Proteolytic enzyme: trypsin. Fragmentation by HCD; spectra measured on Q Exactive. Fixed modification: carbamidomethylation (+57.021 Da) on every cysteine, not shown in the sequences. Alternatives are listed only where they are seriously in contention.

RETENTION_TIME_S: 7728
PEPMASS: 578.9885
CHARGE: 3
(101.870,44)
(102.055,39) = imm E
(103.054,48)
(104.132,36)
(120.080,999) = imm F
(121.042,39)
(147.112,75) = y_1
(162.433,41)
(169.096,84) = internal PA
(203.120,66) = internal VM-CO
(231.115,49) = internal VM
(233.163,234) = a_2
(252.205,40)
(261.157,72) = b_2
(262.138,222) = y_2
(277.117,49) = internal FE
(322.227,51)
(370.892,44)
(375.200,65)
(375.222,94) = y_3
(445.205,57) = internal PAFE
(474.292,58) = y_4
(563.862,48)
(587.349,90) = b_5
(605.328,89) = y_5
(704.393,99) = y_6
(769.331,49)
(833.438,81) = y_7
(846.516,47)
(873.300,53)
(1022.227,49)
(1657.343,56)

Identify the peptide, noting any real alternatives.
FIVNLPAFEVMVIDK
Confidence: 99%

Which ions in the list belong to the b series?
b2 and b5.

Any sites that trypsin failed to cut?
There are none.